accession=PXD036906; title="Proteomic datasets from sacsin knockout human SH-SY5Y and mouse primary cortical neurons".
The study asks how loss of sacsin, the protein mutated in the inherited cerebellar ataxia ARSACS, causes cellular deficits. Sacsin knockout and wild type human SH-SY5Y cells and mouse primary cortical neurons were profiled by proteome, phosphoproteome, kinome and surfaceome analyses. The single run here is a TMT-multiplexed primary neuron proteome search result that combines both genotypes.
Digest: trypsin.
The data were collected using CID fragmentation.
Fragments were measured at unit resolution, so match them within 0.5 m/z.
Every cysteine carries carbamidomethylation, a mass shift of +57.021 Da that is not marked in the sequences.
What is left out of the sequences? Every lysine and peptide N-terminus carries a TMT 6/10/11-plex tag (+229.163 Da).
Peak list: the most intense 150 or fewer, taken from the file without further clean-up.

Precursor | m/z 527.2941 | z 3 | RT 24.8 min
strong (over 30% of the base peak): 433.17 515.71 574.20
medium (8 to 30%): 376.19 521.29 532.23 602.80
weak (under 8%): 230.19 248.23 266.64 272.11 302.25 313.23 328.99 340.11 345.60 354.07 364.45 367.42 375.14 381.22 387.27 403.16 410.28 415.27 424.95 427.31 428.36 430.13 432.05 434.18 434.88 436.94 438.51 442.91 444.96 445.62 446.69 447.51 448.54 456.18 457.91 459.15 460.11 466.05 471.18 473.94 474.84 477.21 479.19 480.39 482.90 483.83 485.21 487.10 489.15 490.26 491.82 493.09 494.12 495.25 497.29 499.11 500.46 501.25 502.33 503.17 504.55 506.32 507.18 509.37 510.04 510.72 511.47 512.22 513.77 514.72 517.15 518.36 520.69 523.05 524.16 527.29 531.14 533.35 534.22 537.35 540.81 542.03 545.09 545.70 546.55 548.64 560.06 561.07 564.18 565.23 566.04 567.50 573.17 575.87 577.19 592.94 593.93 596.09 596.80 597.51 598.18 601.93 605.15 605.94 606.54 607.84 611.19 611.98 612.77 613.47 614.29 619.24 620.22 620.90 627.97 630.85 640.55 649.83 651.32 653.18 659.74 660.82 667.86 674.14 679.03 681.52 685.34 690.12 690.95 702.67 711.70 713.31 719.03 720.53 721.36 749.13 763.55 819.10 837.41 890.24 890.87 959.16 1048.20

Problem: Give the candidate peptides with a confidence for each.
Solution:
- SGETSQASAVGK - near certain

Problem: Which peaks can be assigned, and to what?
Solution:
mz,ion
376.19,y1
433.17,y2
434.18,y2 M+1
515.71,b9-18^2
521.29,parent-18^3
532.23,y3
533.35,y3 M+1
574.20,b10^2
602.80,b11^2